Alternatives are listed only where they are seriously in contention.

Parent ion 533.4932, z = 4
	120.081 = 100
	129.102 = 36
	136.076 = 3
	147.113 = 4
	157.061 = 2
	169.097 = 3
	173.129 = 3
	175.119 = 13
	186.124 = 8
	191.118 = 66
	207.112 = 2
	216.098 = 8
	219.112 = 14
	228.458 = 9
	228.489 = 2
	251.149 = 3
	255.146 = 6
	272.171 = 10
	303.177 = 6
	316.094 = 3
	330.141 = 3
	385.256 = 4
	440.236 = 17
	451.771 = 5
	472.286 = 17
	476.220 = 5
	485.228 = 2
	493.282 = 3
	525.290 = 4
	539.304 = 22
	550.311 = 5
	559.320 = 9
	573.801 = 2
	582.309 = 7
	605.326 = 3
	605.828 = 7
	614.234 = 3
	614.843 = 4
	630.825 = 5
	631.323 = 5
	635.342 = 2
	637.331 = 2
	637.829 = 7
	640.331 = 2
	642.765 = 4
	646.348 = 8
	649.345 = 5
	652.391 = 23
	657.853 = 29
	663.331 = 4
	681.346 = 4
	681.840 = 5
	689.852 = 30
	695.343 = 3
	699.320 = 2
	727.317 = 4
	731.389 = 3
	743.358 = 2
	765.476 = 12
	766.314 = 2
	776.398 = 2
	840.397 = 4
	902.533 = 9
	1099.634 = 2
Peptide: GKPM[+15.9949]EHVSSPCDSNSSSLPR
Conf.: 90%
Could also be: nothing close
Modifications: oxidation on M4
Chemical formula: C85H139N27O33S2
Calculated mass: 2129.9470 Da
Bonds covered: 9 of 19
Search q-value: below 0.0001
Protein match: PWWP domain-containing DNA repair factor 3A (PWWP3A, Q2TAK8)
Measured neutral mass: 2129.944 Da
Order not fixed by the main ion series: G1-K2, P3-S9, P10-D12, S13-N14
Interpreted peaks:
	120.081 = 100 unknown
	129.102 = 36 unknown
	136.076 = 3 unknown
	147.113 = 4 unknown
	157.061 = 2 unknown
	169.097 = 3 b2-17
	173.129 = 3 unknown
	175.119 = 13 y1
	186.124 = 8 b2
	191.118 = 66 unknown
	207.112 = 2 unknown
	216.098 = 8 unknown
	219.112 = 14 unknown
	228.458 = 9 unknown
	228.489 = 2 unknown
	251.149 = 3 unknown
	255.146 = 6 y2-17
	272.171 = 10 y2
	303.177 = 6 unknown
	316.094 = 3 unknown
	330.141 = 3 unknown
	385.256 = 4 y3
	440.236 = 17 unknown
	451.771 = 5 unknown
	472.286 = 17 y4
	476.220 = 5 b9-18^2
	485.228 = 2 b9^2
	493.282 = 3 unknown
	525.290 = 4 unknown
	539.304 = 22 unknown
	550.311 = 5 unknown
	559.320 = 9 y5
	573.801 = 2 unknown
	582.309 = 7 unknown
	605.326 = 3 unknown
	605.828 = 7 unknown
	614.234 = 3 unknown
	614.843 = 4 unknown
	630.825 = 5 unknown
	631.323 = 5 unknown
	635.342 = 2 unknown
	637.331 = 2 unknown
	637.829 = 7 unknown
	640.331 = 2 unknown
	642.765 = 4 b12^2
	646.348 = 8 y6
	649.345 = 5 unknown
	652.391 = 23 unknown
	657.853 = 29 unknown
	663.331 = 4 unknown
	681.346 = 4 unknown
	681.840 = 5 unknown
	689.852 = 30 unknown
	695.343 = 3 unknown
	699.320 = 2 unknown
	727.317 = 4 unknown
	731.389 = 3 unknown
	743.358 = 2 y7-17
	765.476 = 12 unknown
	766.314 = 2 unknown
	776.398 = 2 unknown
	840.397 = 4 unknown
	902.533 = 9 unknown
	1099.634 = 2 unknown
Another precursor seems to contribute: AFSQNM[+15.9949]HLIVHQR [z=3] - b2 219.112, y2 303.177, y3 440.236, y4 539.304, y5 652.391, y6 765.476, y7 902.533

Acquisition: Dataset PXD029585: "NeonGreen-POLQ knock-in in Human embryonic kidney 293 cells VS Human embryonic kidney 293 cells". This one is from Homo sapiens. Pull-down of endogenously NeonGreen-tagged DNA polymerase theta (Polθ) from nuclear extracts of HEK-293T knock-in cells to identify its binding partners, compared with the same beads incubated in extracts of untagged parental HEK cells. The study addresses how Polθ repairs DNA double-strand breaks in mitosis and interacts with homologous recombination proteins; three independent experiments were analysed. Sample conditions: strain: HEK-293T; material: nuclear extract; extract: mNeonGreen-Trap immunoprecipitation. Enzyme used for proteolysis: trypsin. The peptide ions were fragmented by HCD; the mass spectrometer was Orbitrap Exploris 480.